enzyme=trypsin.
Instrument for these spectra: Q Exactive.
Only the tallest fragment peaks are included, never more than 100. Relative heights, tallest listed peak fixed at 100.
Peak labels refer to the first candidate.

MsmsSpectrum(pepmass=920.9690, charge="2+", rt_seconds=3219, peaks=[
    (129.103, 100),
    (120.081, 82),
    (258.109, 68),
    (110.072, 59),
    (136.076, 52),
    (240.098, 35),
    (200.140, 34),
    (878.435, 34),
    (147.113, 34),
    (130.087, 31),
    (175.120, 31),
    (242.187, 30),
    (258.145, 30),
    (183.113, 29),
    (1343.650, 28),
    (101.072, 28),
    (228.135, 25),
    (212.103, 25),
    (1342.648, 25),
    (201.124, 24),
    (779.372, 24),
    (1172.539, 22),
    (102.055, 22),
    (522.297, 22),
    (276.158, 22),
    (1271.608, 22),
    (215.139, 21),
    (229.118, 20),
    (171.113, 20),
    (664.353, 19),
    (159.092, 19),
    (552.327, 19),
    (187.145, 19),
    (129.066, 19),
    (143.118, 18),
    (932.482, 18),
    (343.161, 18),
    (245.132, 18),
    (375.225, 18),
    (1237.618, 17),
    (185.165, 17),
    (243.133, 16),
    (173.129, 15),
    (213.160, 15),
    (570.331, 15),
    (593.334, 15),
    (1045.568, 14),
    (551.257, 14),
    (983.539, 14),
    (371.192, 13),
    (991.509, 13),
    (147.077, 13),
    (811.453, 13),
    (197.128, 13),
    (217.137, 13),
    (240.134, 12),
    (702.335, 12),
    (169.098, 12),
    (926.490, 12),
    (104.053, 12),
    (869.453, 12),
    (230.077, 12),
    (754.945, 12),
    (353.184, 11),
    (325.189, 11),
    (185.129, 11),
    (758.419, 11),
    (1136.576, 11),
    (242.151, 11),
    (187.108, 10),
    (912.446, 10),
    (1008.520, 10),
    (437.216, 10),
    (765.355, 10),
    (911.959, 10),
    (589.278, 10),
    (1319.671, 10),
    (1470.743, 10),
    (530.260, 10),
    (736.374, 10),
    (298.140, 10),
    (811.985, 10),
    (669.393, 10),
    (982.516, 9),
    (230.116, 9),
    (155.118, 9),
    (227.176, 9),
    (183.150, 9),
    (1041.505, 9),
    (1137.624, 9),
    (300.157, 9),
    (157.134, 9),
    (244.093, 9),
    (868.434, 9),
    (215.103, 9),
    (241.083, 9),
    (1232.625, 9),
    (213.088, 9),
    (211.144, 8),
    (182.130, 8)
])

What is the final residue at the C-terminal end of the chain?
Lysine, i.e. K.

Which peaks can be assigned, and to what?
147.113	y1
276.158	y2
375.225	y3
522.297	y4
593.334	y5
811.453	y7
1041.505	y9
1172.539	y10
1271.608	y11
1342.648	y12
1470.743	y13
258.109	b2
371.192	b3
570.331	b5
669.393	b6
589.278	b10(2+)
129.103	y1-H2O
130.087	y1-NH3
258.145	y2-H2O
240.098	b2-H2O
241.083	b2-NH3
353.184	b3-H2O
552.327	b5-H2O
102.055	a1
230.116	a2
911.959	precursor-H2O(2+)
912.446	precursor-NH3(2+)
101.072	Imm-Q
104.053	Imm-M
120.081	Imm-F
1343.650	y12 isotope

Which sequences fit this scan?
EQLKAVMDDFAAFVEK (probable)

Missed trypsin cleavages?
1 missed, following K4.